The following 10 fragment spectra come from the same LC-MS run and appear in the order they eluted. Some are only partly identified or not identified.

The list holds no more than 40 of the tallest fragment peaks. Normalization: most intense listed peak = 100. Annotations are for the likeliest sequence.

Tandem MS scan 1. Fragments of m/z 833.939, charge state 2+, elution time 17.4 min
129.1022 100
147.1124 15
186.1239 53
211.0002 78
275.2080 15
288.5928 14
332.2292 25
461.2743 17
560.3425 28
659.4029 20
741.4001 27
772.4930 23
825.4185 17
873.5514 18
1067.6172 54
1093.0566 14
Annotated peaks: y1-H2O at 129.10; y1 at 147.11; GK internal at 186.12; y2 at 275.21; y3 at 332.23; y4 at 461.27; y5 at 560.34; y6 at 659.40; y7 at 772.49; y8 at 873.55; y10 at 1067.62
Possible sequences:
#1 GQGGNNAGHTLVVEGKK selected as M+1	0.98

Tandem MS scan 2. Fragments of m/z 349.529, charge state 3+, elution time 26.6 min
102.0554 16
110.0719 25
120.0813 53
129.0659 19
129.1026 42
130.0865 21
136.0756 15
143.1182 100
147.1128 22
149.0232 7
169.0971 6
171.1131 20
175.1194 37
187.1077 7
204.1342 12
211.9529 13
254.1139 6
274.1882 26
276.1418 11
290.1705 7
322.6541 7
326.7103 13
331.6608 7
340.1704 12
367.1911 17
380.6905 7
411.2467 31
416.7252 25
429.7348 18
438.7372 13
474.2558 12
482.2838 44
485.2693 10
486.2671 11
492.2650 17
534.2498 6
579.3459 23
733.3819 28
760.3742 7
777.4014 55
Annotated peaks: imm. H at 110.07; a2 at 143.12; PA internal at 169.10; b2 at 171.11; y1 at 175.12; y2 at 274.19; y5++ at 290.17; y7-NH3++ at 380.69; y3 at 411.25; y8-H2O++ at 429.73; y8++ at 438.74; y9++ at 474.26; y4 at 482.28; y7-NH3 at 760.37; y7 at 777.40
Possible sequences:
#1 VAVD[-18.0106]TPAHVR	0.80
#2 VAVDT[-18.0106]PAHVR	0.10
Same sequence; the site is what is uncertain.

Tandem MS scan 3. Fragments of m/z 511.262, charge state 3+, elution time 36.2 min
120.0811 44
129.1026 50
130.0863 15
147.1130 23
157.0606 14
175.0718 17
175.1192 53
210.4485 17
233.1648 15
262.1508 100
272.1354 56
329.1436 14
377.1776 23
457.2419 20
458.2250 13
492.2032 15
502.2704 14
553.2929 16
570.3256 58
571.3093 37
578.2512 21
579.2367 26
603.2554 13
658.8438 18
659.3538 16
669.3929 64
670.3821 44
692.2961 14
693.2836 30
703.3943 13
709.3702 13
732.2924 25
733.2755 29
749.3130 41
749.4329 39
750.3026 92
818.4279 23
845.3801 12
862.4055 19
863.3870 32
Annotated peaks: y1 at 175.12; y2 at 262.15; NDV internal at 329.14; y3 at 377.18; b4 at 457.24; y4 at 492.20; b5-NH3 at 553.29; b5 at 570.33; y5 at 579.24; b6 at 669.39; y6 at 693.28; y7-H2O at 732.29; y7-NH3 at 733.28; y7 at 750.30; y8-H2O at 845.38; y8 at 863.39
Possible sequences:
#1 KNDVIVLGNSN[+0.9840]DSR	0.95

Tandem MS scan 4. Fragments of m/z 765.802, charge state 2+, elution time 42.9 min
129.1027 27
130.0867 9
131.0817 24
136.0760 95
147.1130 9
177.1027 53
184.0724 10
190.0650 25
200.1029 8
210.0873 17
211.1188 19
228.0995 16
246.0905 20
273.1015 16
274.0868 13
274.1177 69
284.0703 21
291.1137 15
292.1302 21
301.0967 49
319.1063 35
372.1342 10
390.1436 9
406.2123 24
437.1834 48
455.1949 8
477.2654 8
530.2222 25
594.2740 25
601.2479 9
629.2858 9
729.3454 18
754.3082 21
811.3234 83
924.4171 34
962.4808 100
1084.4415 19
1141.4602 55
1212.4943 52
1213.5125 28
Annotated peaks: y1-H2O at 129.10; y1-NH3 at 130.09; y1 at 147.11; a1 at 190.07; a2 at 291.11; b2-H2O at 301.10; b2 at 319.11; b3-H2O at 372.13; b3 at 390.14; y3 at 406.21; y5 at 594.27; y6 at 754.31; y7 at 811.32; y8 at 924.42; y9 at 1084.44; y10 at 1141.46; y11 at 1212.49
Possible sequences:
#1 [+57.0215]-C[+57.0215]TAGC[+57.0215]IGC[+57.0215]GMC[+57.0215]VK	0.65
#2 something unlisted	0.35

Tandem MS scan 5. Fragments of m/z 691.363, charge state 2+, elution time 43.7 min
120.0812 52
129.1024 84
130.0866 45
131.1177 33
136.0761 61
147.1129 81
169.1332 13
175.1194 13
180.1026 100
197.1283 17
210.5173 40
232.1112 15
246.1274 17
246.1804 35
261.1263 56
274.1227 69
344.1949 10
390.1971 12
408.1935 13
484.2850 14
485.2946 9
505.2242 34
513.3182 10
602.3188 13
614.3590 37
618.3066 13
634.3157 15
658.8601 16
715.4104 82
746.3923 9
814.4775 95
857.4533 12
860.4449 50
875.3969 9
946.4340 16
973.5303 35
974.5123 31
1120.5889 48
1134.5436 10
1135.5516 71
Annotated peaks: imm. F at 120.08; y1-H2O at 129.10; y1-NH3 at 130.09; y1 at 147.11; b2-CH4SO at 197.13; b2 at 261.13; b3-CH4SO at 344.19; y3 at 390.20; b3 at 408.19; y4 at 505.22; y10-CH4SO++ at 602.32; y5 at 618.31; y10++ at 634.32; precursor-CH4SO++ at 658.86; y7 at 860.44; y8 at 973.53; y9 at 1120.59
Possible sequences:
#1 IM[+15.9949]FINKIDNEK selected as M+1	0.99

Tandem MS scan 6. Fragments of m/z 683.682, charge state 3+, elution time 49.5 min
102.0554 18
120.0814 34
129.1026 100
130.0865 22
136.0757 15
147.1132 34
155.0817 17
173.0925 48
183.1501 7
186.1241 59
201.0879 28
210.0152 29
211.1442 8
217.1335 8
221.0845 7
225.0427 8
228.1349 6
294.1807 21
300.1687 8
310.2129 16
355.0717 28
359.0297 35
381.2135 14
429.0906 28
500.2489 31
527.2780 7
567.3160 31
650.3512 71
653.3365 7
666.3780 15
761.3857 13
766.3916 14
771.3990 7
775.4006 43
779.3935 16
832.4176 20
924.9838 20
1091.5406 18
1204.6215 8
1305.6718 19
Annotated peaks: imm. E at 102.06; imm. F at 120.08; y1-H2O at 129.10; y1-NH3 at 130.09; y1 at 147.11; a2 at 173.09; GK internal at 186.12; b2 at 201.09; y2 at 294.18; GKN internal at 300.17; y3 at 381.21; b5 at 500.25; y6 at 650.35; y12++ at 653.34; y7-H2O at 761.39; y14-H2O++ at 766.39; y14++ at 775.40; y7 at 779.39; y15++ at 832.42; y17++ at 924.98; y10 at 1091.54; y11 at 1204.62; y12 at 1305.67
Possible sequences:
#1 AEGKNPFTLD[-18.0106]SKEPTASFK	0.70
#2 AEGKNPFTLDS[-18.0106]KEPTASFK	0.15
#3 something unlisted	0.15
Same sequence; the site is what is uncertain.

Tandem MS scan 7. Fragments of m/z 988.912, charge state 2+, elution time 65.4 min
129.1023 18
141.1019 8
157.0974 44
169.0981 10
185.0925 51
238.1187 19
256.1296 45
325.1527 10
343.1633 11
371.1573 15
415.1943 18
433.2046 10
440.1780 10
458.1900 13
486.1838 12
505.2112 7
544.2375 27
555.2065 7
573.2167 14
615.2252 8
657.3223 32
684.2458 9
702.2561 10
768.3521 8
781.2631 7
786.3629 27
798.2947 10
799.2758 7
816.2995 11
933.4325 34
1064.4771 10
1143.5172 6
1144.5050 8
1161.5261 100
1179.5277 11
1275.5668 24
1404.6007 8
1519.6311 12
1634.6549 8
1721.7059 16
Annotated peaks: y1-H2O at 129.10; PA-CO internal at 141.10; a2 at 157.10; PA internal at 169.10; b2 at 185.09; b3-H2O at 238.12; b3 at 256.13; b4-H2O at 325.15; b4 at 343.16; PASD internal at 371.16; y4 at 415.19; b5-H2O at 440.18; b5 at 458.19; PASDD internal at 486.18; PMFE internal at 505.21; y5 at 544.24; b6-H2O at 555.21; b6 at 573.22; PASDDE internal at 615.23; y6 at 657.32; b7-H2O at 684.25; b7 at 702.26; y7-H2O at 768.35; y7 at 786.36; b8-H2O at 798.29; b8-NH3 at 799.28; b8 at 816.30; y8 at 933.43; y9 at 1064.48; y10-H2O at 1143.52; y10-NH3 at 1144.51; y10 at 1161.53; y11 at 1275.57; y12 at 1404.60; y13 at 1519.63; y14 at 1634.65; y15 at 1721.71
Possible sequences:
#1 SPASDDENPMFELEN[-17.0265]GNK	0.35
#2 SPASDDENPMFELENGN[-17.0265]K	0.35
#3 something unlisted	0.30
Same sequence; the site is what is uncertain.

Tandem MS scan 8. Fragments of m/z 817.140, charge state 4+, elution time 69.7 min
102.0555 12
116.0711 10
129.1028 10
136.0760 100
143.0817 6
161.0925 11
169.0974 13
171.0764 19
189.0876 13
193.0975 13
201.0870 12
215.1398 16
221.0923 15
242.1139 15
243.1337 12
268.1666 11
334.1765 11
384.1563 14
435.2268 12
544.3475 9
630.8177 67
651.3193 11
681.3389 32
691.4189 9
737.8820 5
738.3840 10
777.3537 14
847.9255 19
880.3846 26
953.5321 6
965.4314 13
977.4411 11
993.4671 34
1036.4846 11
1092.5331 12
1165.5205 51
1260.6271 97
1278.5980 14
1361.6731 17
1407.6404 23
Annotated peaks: imm. E at 102.06; y1-H2O at 129.10; imm. Y at 136.08; a2 at 161.09; PA internal at 169.10; b2-H2O at 171.08; b2 at 189.09; YG-CO internal at 193.10; AE internal at 201.09; LT internal at 215.14; YG internal at 221.09; b3-H2O at 242.11; EL internal at 243.13; PAV internal at 268.17; GYL internal at 334.18; YGY internal at 384.16; GYLT internal at 435.23; y11++ at 630.82; y5 at 651.32; y12++ at 681.34; y13++ at 737.88; y13++ isotope at 738.38; y15++ at 847.93; y7 at 880.38; b9 at 965.43; y8 at 993.47; y9 at 1092.53; b11 at 1165.52; y11 at 1260.63; b12 at 1278.60; y12 at 1361.67; b13 at 1407.64
Possible sequences:
#1 STAEAYRADAELEYGYLTPAVINDKEC[+57.0215]SK selected as M+1	0.99

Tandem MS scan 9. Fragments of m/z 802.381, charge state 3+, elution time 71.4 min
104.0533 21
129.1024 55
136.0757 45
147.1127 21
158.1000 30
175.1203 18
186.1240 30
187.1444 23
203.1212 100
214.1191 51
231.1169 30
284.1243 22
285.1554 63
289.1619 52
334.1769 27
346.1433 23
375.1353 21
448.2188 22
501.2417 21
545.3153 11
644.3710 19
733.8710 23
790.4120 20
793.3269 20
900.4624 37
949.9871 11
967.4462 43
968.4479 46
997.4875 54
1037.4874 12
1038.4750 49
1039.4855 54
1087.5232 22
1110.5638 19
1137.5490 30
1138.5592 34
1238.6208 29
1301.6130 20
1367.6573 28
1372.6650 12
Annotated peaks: imm. M at 104.05; imm. Y at 136.08; y1 at 175.12; a2 at 203.12; b2 at 231.12; GYI internal at 334.18; b3 at 346.14; VDC[+57.0215] internal at 375.14; y5 at 545.32; y14++ at 733.87; y15++ at 790.41; y17++ at 900.46; y18++ at 949.99; y9 at 997.49; b9 at 1037.49; y20++ at 1087.52; y10 at 1110.56; y12 at 1238.62; y13 at 1367.66
Possible sequences:
#1 MVDC[+57.0215]VGYIVEGALGHEEGGKQR selected as M+1	0.99

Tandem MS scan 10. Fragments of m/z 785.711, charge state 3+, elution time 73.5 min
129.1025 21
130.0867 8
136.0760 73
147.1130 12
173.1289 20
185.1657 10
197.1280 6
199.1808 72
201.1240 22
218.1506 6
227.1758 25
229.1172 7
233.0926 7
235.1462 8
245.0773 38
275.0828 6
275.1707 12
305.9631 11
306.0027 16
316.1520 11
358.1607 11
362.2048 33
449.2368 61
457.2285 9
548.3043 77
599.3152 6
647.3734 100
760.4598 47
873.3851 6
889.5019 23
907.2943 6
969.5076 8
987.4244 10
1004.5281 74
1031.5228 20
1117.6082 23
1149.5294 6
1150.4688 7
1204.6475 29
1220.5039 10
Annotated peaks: y1-H2O at 129.10; y1-NH3 at 130.09; imm. Y at 136.08; y1 at 147.11; a2 at 199.18; y2-NH3 at 201.12; y2 at 218.15; b2 at 227.18; ID internal at 229.12; DE internal at 245.08; NC[+57.0215] internal at 275.08; y3 at 275.17; SID internal at 316.15; IDE internal at 358.16; y4 at 362.20; y5 at 449.24; DEIV internal at 457.23; y6 at 548.30; y7 at 647.37; y8 at 760.46; b7 at 873.39; y9 at 889.50; b8 at 987.42; y10 at 1004.53; y11 at 1117.61; y12 at 1204.65; b10-NH3 at 1220.50
Possible sequences:
#1 LIEENNC[+57.0215]NYSIDEIVVSSGAK selected as M+1	0.98

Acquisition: The biological material was derived from Clostridioides difficile 630. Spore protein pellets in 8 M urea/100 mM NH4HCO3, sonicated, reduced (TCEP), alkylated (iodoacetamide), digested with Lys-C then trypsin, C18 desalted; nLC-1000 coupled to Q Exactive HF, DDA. Recorded for this sample: strain: 630; material: spores; extract: total spore proteins, urea 8 M. The protein sample was treated with trypsin for digestion. Instrument = Q Exactive HF; fragmentation = HCD.